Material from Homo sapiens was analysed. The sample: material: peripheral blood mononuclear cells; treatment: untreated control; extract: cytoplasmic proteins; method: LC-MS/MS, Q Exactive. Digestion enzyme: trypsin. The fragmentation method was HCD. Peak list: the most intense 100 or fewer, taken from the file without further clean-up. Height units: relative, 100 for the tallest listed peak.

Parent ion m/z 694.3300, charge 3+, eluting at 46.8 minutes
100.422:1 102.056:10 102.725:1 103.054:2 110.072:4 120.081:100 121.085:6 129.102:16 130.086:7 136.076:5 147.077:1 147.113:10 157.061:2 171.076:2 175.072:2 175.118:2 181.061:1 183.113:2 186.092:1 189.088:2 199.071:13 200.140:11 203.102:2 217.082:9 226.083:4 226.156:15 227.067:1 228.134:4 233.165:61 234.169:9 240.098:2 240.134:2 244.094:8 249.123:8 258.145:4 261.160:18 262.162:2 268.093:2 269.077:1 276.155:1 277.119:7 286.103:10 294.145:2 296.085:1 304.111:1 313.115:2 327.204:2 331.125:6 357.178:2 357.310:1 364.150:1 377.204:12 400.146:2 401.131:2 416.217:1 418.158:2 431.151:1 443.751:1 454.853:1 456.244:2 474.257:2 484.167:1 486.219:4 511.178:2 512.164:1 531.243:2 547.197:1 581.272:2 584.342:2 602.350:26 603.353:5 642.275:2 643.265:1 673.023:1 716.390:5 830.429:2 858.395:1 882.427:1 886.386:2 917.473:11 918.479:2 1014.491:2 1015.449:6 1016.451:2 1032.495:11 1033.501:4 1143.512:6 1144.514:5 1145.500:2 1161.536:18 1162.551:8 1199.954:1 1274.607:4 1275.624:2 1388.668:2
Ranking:
#1 LFESSENIEDSNNPKTEK (99%)
Mods: none
Elemental formula: C87H137N23O36
Precursor error: +4.1 ppm
Share of listed intensity explained: 83%
Cleavages seen: 11 of 17
Protein: Protein EVI2B (EVI2B, P34910)
Location: 291-308
Organism: Homo sapiens
Observed mass: 2079.968 Da
Order not fixed by the main ion series: L1-F2, E3-E6, N7-I8, P14-K15
Peak labels: 147.113: y1, 276.155: y2, 377.204: y3, 602.350: y5, 716.390: y6, 830.429: y7, 917.473: y8, 1032.495: y9, 1161.536: y10, 581.272: y10²⁺, 1388.668: y12, 261.160: b2, 129.102: y1-H2O, 130.086: y1-NH3, 258.145: y2-H2O, 584.342: y5-H2O, 1014.491: y9-H2O, 233.165: a2, 147.077: SS-CO internal, 157.061: SS-H2O internal, 175.072: SS internal, 189.088: ES-CO internal, 199.071: ES-H2O internal, 200.140: NI-CO internal, 217.082: ES internal, 226.083: EN-H2O internal, 226.156: PK internal, 228.134: NI internal, 244.094: EN internal, 249.123: FE-CO internal, 277.119: FE internal, 286.103: ESS-H2O internal, 304.111: ESS internal, 313.115: SEN-H2O internal, 327.204: PKT internal, 331.125: SEN internal, 357.178: ENI internal, 364.150: FES internal, 418.158: SSEN internal, 431.151: DSNN internal, 456.244: PKTE internal, 486.219: ENIE internal, 102.056: E immonium, 120.081: F immonium, 121.085: F immonium isotope, 234.169: a2 isotope, 262.162: b2 isotope, 603.353: y5 isotope, 918.479: y8 isotope, 1033.501: y9 isotope